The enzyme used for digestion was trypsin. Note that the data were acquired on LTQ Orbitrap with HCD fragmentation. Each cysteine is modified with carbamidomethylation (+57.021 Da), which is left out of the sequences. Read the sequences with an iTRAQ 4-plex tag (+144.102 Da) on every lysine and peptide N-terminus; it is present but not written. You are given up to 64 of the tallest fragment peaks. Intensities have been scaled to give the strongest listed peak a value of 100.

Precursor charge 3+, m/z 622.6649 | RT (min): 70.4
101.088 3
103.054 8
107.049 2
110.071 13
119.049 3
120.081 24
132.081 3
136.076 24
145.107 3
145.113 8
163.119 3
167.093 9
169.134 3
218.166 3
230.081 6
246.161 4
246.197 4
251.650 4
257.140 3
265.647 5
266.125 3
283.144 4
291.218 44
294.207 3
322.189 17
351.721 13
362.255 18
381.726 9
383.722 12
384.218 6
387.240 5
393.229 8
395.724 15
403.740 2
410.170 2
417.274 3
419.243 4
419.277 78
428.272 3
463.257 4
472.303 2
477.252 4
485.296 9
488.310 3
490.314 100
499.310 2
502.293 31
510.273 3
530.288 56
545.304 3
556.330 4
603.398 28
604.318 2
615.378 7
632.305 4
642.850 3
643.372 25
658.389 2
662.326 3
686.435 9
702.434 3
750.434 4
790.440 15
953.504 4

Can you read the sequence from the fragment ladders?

Precursor m/z 622.6649 at 3+ works out to 1864.973 Da neutral mass.

y ladder as read from the C-terminus, with water plus a proton (19.018) as the base:
y1 291.218: +272.200 = K(+144.10)
y2 362.255: +71.037 = A
y3 419.277: +57.022 = G
y4 490.314: +71.037 = A
y5 603.398: +113.084 = L/I
y6 750.434: +147.036 = M(+15.99)
Taking the last y ion from MH+ leaves 1115.55 = an unread stretch

b ladder (N-terminus first), start = proton (1.007):
b1 246.161: +245.154 = T with the terminal +144.10
b2 393.229: +147.068 = F
b3 530.288: +137.059 = H
b4 643.372: +113.084 = L/I
b5 790.440: +147.068 = F
b6 953.504: +163.064 = Y

From b 953.504, y 750.434 and the neutral mass: 163.05 = Y

The spectrum matches TFHIFYYM(ox)IAGAK, whose calculated mass is 1864.979 Da. Caveat: nothing in these steps tells L from I.

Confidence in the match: 99%
Peaks accounted for: 291.218 -> y1, 362.255 -> y2, 419.277 -> y3, 490.314 -> y4, 603.398 -> y5, 750.434 -> y6, 246.161 -> b1, 393.229 -> b2, 530.288 -> b3, 265.647 -> b3^2, 643.372 -> b4, 322.189 -> b4^2, 790.440 -> b5, 395.724 -> b5^2, 953.504 -> b6, 477.252 -> b6^2, 632.305 -> b8^2, 472.303 -> y4-H2O, 686.435 -> y6-CH4SO, 218.166 -> a1, 502.293 -> a3, 615.378 -> a4, 110.071 -> H immonium, 120.081 -> F immonium, 136.076 -> Y immonium